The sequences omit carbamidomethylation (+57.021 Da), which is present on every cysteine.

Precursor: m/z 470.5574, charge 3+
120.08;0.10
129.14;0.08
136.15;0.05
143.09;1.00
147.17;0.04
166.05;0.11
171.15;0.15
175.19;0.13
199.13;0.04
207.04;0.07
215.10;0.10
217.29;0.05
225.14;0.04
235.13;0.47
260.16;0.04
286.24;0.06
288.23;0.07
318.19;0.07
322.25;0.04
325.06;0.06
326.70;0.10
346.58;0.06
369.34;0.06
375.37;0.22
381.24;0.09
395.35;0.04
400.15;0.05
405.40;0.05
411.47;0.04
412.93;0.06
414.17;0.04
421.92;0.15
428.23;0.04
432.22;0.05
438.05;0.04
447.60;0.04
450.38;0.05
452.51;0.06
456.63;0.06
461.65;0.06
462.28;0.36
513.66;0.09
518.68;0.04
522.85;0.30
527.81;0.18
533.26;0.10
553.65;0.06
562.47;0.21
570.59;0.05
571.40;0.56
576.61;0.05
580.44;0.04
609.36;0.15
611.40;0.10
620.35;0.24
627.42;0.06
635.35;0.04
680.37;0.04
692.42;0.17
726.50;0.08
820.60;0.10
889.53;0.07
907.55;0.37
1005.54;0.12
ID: GIPHSQT(+79.97)FSSIR (almost certain, 98%)
Mods: phosphorylation on T7
Calculated mass: 1408.6500 Da
Mass error: +0.2 ppm
Intensity explained: 53%
Cleavages seen: 7 of 11
From protein: SLAIN motif-containing protein 1 (SLAIN1, Q8ND83)
Residues: 348-359
Protein's organism: Homo sapiens
Neutral mass: 1408.650 Da
Order not shown by the fragments: G1-I2, P3-H4, S5-T7
Peak assignments: imm F = 120.08 | a2 = 143.09 | b2 = 171.15 | y1 = 175.19 | y2 = 288.23 | y3 = 375.37 | b4 = 405.40 | y4 = 462.28 | y9-H3PO4++ = 522.85 | y10-H3PO4++ = 571.40 | y5 = 609.36 | y10-H2O++ = 611.40 | b6 or y10++ = 620.35 | y6-H3PO4 = 692.42 | y8-H3PO4 = 907.55 | y8 = 1005.54

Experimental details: The biological material was derived from Homo sapiens. The sample: material: formalin-fixed paraffin-embedded brain tissue; clinical group: glioblastoma multiforme. Measured on Orbitrap Fusion Lumos. Fragment masses are of low resolution, good to about 0.5 m/z.